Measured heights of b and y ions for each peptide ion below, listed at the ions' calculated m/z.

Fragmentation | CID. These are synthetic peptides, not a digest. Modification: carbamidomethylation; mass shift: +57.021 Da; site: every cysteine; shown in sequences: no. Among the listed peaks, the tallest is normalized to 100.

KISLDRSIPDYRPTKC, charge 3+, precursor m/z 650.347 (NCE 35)
242.1863/1 <b2>
253.1256/1 <y4++>
279.1683/1 <b5++>
307.1435/1 <y2>
329.2183/1 <b3>
331.1761/1 <y5++>
357.2189/1 <b6++>
400.7349/1 <b7++>
408.1911/1 <y3>
412.7078/100 <y6++>
442.3024/1 <b4>
457.2769/7 <b8++>
470.2213/1 <y7++>
505.2439/5 <y4>
518.7477/13 <y8++>
557.3293/3 <b5>
563.3168/13 <b10++>
575.2897/1 <y9++>
618.8057/2 <y10++>
644.8484/2 <b11++>
661.3450/1 <y5>
696.8563/14 <y11++>
713.4304/1 <b6>
722.8990/3 <b12++>
754.3698/3 <y12++>
771.4254/1 <b13++>
800.4625/2 <b7>
810.9117/5 <y13++>
821.9492/9 <b14++>
824.4083/30 <y6>
854.4278/96 <y14++>
885.9967/29 <b15++>
910.9698/74 <y15++>
913.5466/11 <b8>
939.4353/2 <y7>
1010.5993/1 <b9>
1036.4880/12 <y8>
1125.6262/42 <b10>
1149.5721/1 <y9>
1236.6041/1 <y10>
1288.6896/1 <b11>

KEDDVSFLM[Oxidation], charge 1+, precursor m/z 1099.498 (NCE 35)
373.1718/3 <b3>
426.2057/2 <y3>
488.1987/6 <b4>
513.2377/2 <y4>
587.2672/16 <b5>
612.3062/5 <y5>
674.2991/8 <b6>
727.3331/2 <y6>
821.3676/29 <b7>
842.3600/1 <y7>
934.4517/100 <b8>
971.4026/2 <y8>

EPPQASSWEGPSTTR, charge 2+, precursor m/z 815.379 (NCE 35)
227.1026/1 <b2>
276.1666/5 <y2>
324.1554/1 <b3>
377.2143/6 <y3>
452.2140/1 <b4>
464.2463/1 <y4>
467.2249/1 <y8++>
510.7409/1 <y9++>
523.2511/1 <b5>
554.2569/1 <y10++>
561.2991/33 <y5>
589.7755/1 <y11++>
610.2831/2 <b6>
618.3206/100 <y6>
653.8047/1 <y12++>
697.3151/2 <b7>
702.3311/60 <y13++>
747.3632/47 <y7>
750.8575/6 <y14++>
883.3945/3 <b8>
933.4424/28 <y8>
1012.4371/5 <b9>
1020.4745/36 <y9>
1069.4585/2 <b10>
1107.5065/48 <y10>
1166.5112/1 <b11>
1178.5437/16 <y11>
1253.5433/1 <b12>
1306.6022/1 <y12>
1354.5909/1 <b13>
1403.6550/4 <y13>
1455.6387/1 <b14>

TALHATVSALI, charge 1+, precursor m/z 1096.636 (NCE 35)
403.2551/1 <y4>
423.2350/2 <b4>
494.2722/5 <b5>
502.3235/1 <y5>
595.3198/5 <b6>
603.3712/1 <y6>
674.4083/1 <y7>
694.3882/23 <b7>
781.4203/9 <b8>
811.4672/4 <y8>
852.4574/30 <b9>
924.5513/2 <y9>
965.5414/100 <b10>
995.5884/1 <y10>

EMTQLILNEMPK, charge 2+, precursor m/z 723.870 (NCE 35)
244.1656/32 <y2>
261.0904/3 <b2>
362.1380/2 <b3>
366.1915/1 <y6++>
375.2061/28 <y3>
479.2755/2 <y8++>
490.1966/4 <b4>
504.2487/17 <y4>
543.3048/4 <y9++>
593.8287/30 <y10++>
603.2807/28 <b5>
618.2916/77 <y5>
659.3489/7 <y11++>
716.3647/10 <b6>
731.3756/100 <y6>
829.4488/22 <b7>
844.4597/83 <y7>
943.4918/8 <b8>
957.5438/38 <y8>
1072.5343/22 <b9>
1085.6023/11 <y9>
1186.6500/30 <y10>
1203.5748/47 <b10>
1300.6276/3 <b11>
1317.6906/11 <y11>

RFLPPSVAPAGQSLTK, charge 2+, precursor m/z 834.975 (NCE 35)
248.1605/3 <y2>
304.1768/4 <b2>
361.2445/5 <y3>
401.2269/2 <y8++>
417.2609/28 <b3>
448.2766/11 <y4>
483.2820/3 <b9++>
486.2797/2 <y10++>
514.3137/4 <b4>
547.3113/4 <b11++>
576.3351/4 <y5>
578.3220/2 <y12++>
611.3406/4 <b12++>
611.3664/4 <b5>
626.8484/10 <y13++>
633.3566/17 <y6>
654.8566/13 <b13++>
683.3904/4 <y14++>
698.3984/11 <b6>
704.3937/29 <y7>
711.3986/9 <b14++>
761.9225/16 <b15++>
797.4669/41 <b7>
801.4465/61 <y8>
868.5040/100 <b8>
872.4836/24 <y9>
965.5567/17 <b9>
971.5520/5 <y10>
1036.5939/20 <b10>
1058.5841/4 <y11>
1093.6152/12 <b11>
1155.6368/7 <y12>
1221.6738/26 <b12>
1252.6896/44 <y13>
1308.7059/13 <b13>
1365.7737/5 <y14>
1421.7899/33 <b14>
1512.8420/5 <y15>
1522.8376/14 <b15>

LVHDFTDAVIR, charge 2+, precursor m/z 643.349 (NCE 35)
213.1598/1 <b2>
287.1714/1 <y5++>
288.2030/1 <y2>
306.6606/1 <b5++>
337.6952/1 <y6++>
350.2187/5 <b3>
357.1845/1 <b6++>
387.2714/1 <y3>
411.2294/1 <y7++>
414.6980/1 <b7++>
450.2165/1 <b8++>
458.3085/8 <y4>
465.2456/3 <b4>
468.7429/1 <y8++>
537.2723/100 <y9++>
556.2928/1 <b10++>
573.3355/3 <y5>
586.8066/6 <y10++>
612.3140/4 <b5>
674.3832/8 <y6>
713.3617/1 <b6>
821.4516/14 <y7>
828.3887/4 <b7>
899.4258/1 <b8>
936.4785/21 <y8>
998.4942/1 <b9>
1073.5375/5 <y9>
1111.5782/1 <b10>
1172.6058/1 <y10>

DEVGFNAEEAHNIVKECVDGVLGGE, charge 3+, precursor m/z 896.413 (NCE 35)
262.1034/2 <y3>
344.1452/4 <b3>
375.1874/13 <y4>
401.1667/2 <b4>
474.2558/2 <y5>
531.2773/4 <y6>
548.2351/3 <b5>
581.7740/3 <y11++>
631.3083/3 <y12++>
646.3043/8 <y7>
657.2733/3 <b12++>
662.2780/7 <b6>
713.8153/6 <b13++>
733.3151/8 <b7>
744.8718/4 <y14++>
745.3727/5 <y8>
763.3495/18 <b14++>
813.4012/31 <y15++>
827.3970/5 <b15++>
848.9198/6 <y16++>
862.3577/5 <b8>
905.4033/2 <y9>
913.4411/4 <y17++>
971.9336/5 <b17++>
991.4003/5 <b9>
1013.4810/9 <y19++>
1021.4678/22 <b18++>
1034.4459/5 <y10>
1062.4375/6 <b10>
1070.5024/22 <y20++>
1078.9813/10 <b19++>
1107.4921/9 <b20++>
1144.0366/9 <y21++>
1157.0262/98 <b21++>
1162.5409/11 <y11>
1172.5474/74 <y22++>
1199.4963/4 <b11>
1213.5682/100 <b22++>
1222.0815/36 <y23++>
1242.0790/27 <b23++>
1261.6093/7 <y12>
1270.5897/14 <b24++>
1286.6028/2 <y24++>
1313.5393/2 <b12>
1374.6934/1 <y13>
1426.6233/3 <b13>
1488.7363/1 <y14>
1525.6918/10 <b14>
1625.7952/1 <y15>

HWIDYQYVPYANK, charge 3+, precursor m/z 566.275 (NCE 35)
219.1184/1 <b3++>
248.1317/1 <y4++>
261.1557/1 <y2>
296.6581/13 <y5++>
324.1455/1 <b2>
332.1928/1 <y3>
346.1923/7 <y6++>
358.1635/2 <b5++>
422.1928/12 <b6++>
427.7240/4 <y7++>
437.2296/1 <b3>
491.7533/3 <y8++>
495.2562/3 <y4>
503.7245/31 <b7++>
552.2565/9 <b4>
553.2587/66 <b8++>
573.2849/1 <y9++>
592.3090/100 <y5>
601.7851/1 <b9++>
630.7984/1 <y10++>
683.3168/1 <b10++>
687.3405/1 <y11++>
691.3774/14 <y6>
715.3198/7 <b5>
718.8353/1 <b11++>
775.8568/1 <b12++>
780.3801/1 <y12++>
843.3784/14 <b6>
854.4407/18 <y7>
982.4993/1 <y8>
1006.4418/19 <b7>
1105.5101/5 <b8>
1202.5629/1 <b9>

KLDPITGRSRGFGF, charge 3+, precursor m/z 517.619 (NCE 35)
166.0863/1 <y1>
179.1103/1 <b3++>
223.1077/1 <y2>
242.1863/1 <b2>
292.1530/1 <y5++>
335.6690/1 <y6++>
357.2133/10 <b3>
363.2133/1 <b7++>
370.1761/1 <y3>
413.7196/1 <y7++>
427.1976/1 <y4>
441.2638/3 <b8++>
442.2303/1 <y8++>
454.2660/1 <b4>
492.7541/1 <y9++>
549.2961/1 <y10++>
562.8304/1 <b10++>
567.3501/1 <b5>
583.2987/1 <y5>
591.3411/1 <b11++>
597.8226/90 <y11++>
655.3360/41 <y12++>
668.3978/1 <b6>
670.3307/1 <y6>
693.3860/3 <b13++>
711.8781/100 <y13++>
725.4192/1 <b7>
826.4318/1 <y7>
883.4533/1 <y8>
968.5524/1 <b9>
984.5010/1 <y9>

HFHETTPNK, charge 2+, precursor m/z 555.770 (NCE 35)
261.1557/2 <y2>
276.1217/1 <b4++>
285.1346/44 <b2>
358.2085/23 <y3>
413.7063/5 <y7++>
422.1935/4 <b3>
459.2562/7 <y4>
482.7172/5 <b8++>
487.2405/35 <y8++>
551.2361/1 <b4>
560.3038/2 <y5>
652.2838/3 <b5>
689.3464/18 <y6>
753.3315/17 <b6>
826.4053/100 <y7>
850.3842/2 <b7>
964.4272/6 <b8>
973.4738/11 <y8>

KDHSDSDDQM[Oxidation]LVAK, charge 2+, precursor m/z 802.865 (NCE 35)
244.1292/2 <b2>
317.2183/5 <y3>
381.1881/8 <b3>
393.1566/1 <b7++>
430.3024/4 <y4>
468.2201/5 <b4>
468.2288/5 <y8++>
511.7448/1 <y9++>
514.6994/1 <b9++>
569.2582/1 <y10++>
577.3378/3 <y5>
583.2471/29 <b5>
588.2171/11 <b10++>
612.7743/7 <y11++>
644.7592/24 <b11++>
670.2791/5 <b6>
681.3037/100 <y12++>
694.2933/39 <b12++>
705.3964/37 <y6>
729.8119/43 <b13++>
738.8172/59 <y13++>
785.3060/52 <b7>
820.4233/24 <y7>
900.3330/41 <b8>
935.4503/7 <y8>
1022.4823/39 <y9>
1028.3916/5 <b9>
1137.5093/16 <y10>
1175.4270/4 <b10>
1224.5413/27 <y11>
1288.5110/9 <b11>
1361.6002/10 <y12>
1387.5795/23 <b12>
1458.6166/6 <b13>
1476.6271/3 <y13>

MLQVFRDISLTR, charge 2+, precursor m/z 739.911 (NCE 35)
245.1318/2 <b2>
276.1666/2 <y2>
373.1904/12 <b3>
388.2178/1 <b6++>
389.2507/3 <y3>
430.7511/1 <y7++>
445.7313/1 <b7++>
472.2588/3 <b4>
476.2827/12 <y4>
502.2733/1 <b8++>
504.2853/3 <y8++>
553.8195/3 <y9++>
589.3668/97 <y5>
602.3314/1 <b10++>
617.8488/6 <y10++>
619.3272/2 <b5>
652.8552/2 <b11++>
674.3908/5 <y11++>
704.3937/17 <y6>
775.4283/7 <b6>
860.4948/1 <y7>
890.4553/100 <b7>
1003.5394/11 <b8>
1007.5632/2 <y8>
1090.5714/17 <b9>
1106.6317/2 <y9>
1203.6554/11 <b10>
1234.6902/1 <y10>
1304.7031/13 <b11>